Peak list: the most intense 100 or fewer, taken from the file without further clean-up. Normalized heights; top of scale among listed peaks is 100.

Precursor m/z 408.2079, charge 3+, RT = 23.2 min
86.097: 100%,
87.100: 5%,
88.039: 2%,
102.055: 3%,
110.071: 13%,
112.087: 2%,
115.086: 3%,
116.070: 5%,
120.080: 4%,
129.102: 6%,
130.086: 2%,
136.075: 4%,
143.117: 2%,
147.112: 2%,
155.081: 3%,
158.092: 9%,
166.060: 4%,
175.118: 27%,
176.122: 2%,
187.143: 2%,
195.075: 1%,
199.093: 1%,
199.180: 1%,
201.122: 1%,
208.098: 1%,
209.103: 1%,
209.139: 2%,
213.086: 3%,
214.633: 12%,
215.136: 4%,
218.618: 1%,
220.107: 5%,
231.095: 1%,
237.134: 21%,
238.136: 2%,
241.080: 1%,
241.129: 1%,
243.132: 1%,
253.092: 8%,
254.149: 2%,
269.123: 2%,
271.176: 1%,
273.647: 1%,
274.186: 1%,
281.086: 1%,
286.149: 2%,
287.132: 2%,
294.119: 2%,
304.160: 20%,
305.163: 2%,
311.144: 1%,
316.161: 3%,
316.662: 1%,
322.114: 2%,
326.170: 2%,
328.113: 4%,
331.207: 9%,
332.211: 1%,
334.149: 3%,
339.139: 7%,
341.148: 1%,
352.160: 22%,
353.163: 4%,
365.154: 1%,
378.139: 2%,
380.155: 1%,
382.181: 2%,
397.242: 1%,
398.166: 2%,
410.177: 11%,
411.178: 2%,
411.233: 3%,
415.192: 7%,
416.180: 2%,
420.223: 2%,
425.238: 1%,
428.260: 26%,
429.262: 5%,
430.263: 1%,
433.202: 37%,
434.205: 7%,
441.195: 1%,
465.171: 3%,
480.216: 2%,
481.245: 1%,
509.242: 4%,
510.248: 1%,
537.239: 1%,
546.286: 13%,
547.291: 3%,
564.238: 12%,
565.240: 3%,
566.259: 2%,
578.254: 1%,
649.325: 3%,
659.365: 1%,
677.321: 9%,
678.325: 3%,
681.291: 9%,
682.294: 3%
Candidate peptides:
1) VHDPDLIEER (99%)
Mods: none; Chemical formula: C52H83N15O19; Precursor error: +2.4 ppm; Intensity explained: 67%; Backbone bonds with an ion: 7 of 9; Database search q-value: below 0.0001; Source protein: aspartate--tRNA ligase (PTTT1_LOCUS7921, A0A8J9TF93); Residues: 510-519; Measured neutral mass: 1221.602 Da
Fragment assignments:
ion	m/z
immonium L/I	86.097
immonium L/I M+1	87.100
immonium D	88.039
immonium E	102.055
immonium H	110.071
immonium R-NH3	112.087
y1-NH3	158.092
y1	175.118
y1 M+1	176.122
y3-H2O 2+	208.098
a2	209.139
int DP	213.086
int IE-CO	215.136
b2	237.134
b2 M+1	238.136
int IE	243.132
int HD	253.092
y4 2+	273.647
y2-H2O	286.149
y2-NH3	287.132
y2	304.160
y2 M+1	305.163
int PDL	326.170
int DPD	328.113
b3-H2O	334.149
b3	352.160
b3 M+1	353.163
y3-H2O	415.192
y3-NH3	416.180
y3	433.202
y3 M+1	434.205
int DPDL	441.195
int HDPD	465.171
y4	546.286
y4 M+1	547.291
b5	564.238
b5 M+1	565.240
a6	649.325
y5	659.365
b6	677.321
b6 M+1	678.325

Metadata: Taxonomy: Phaeodactylum tricornutum. Sample details: material: cells. The protease used was trypsin. Instrument used: Q Exactive Plus.